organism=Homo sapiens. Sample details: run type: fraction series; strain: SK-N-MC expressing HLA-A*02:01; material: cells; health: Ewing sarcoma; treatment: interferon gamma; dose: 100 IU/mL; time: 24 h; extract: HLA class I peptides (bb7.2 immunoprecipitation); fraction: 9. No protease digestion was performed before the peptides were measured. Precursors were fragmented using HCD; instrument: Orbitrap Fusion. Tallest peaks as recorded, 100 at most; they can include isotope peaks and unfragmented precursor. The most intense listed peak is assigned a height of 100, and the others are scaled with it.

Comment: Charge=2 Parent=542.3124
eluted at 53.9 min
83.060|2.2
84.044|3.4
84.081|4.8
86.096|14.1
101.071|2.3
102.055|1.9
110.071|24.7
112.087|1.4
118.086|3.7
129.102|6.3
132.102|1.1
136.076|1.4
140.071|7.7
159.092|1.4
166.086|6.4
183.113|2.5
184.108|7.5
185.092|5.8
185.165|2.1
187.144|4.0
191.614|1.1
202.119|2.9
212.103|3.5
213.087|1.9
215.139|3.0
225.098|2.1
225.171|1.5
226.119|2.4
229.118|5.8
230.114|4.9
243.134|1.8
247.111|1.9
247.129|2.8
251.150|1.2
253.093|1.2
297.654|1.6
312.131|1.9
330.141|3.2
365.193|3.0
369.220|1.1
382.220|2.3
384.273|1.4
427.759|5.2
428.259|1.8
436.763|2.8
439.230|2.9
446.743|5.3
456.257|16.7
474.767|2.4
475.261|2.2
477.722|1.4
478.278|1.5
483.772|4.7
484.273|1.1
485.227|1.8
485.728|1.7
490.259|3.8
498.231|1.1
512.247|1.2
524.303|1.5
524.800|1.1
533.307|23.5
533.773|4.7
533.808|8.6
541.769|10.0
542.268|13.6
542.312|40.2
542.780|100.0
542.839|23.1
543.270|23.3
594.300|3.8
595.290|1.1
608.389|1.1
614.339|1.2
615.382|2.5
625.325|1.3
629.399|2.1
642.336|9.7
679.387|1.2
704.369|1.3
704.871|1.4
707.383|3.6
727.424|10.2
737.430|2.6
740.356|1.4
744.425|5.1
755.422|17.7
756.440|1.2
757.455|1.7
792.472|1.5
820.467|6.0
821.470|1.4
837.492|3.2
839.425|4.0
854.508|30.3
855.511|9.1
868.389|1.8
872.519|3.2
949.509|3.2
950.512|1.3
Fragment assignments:
m/z 118.086: y1 +V
m/z 247.129: y2 +E
m/z 629.399: y5 +RLL
m/z 757.455: y6 +Q
m/z 854.508: y7 +P
m/z 427.759: y7(2+)
m/z 478.278: y8(2+) +T
m/z 230.114: b2 +QT
m/z 837.492: b7
m/z 483.772: b8(2+) +E
m/z 229.118: y2-H2O
m/z 212.103: b2-H2O
m/z 213.087: b2-NH3
m/z 594.300: b5-NH3
m/z 297.654: b5-NH3(2+)
m/z 707.383: b6-NH3
m/z 820.467: b7-NH3
m/z 949.509: b8-NH3
m/z 474.767: b8-H2O(2+)
m/z 475.261: b8-NH3(2+)
m/z 101.071: a1
m/z 202.119: a2
m/z 533.307: precursor-H2O(2+)
m/z 542.312: precursor(2+)
m/z 382.220: int PQR
m/z 608.389: int PQRLL
m/z 737.430: int PQRLLE
m/z 84.044: E-H2O immonium
m/z 86.096: L/I immonium
m/z 102.055: E immonium
m/z 112.087: R-NH3 immonium
m/z 428.259: y7(2+) M+1
m/z 484.273: b8(2+) M+1
m/z 533.808: precursor-H2O(2+) M+1
m/z 821.470: b7-NH3 M+1
m/z 855.511: y7 M+1
m/z 950.512: b8-NH3 M+1
Candidate: QTPQRLLEV - 99%
Modifications: none
Mass error: +1.7 ppm
Matched intensity: 36%
Cleavages seen: 6 of 8
Source protein: Replication factor C subunit 3 (RFC3, P40938)
Location: 266-274
Species: Homo sapiens
Precursor neutral mass: 1082.610 Da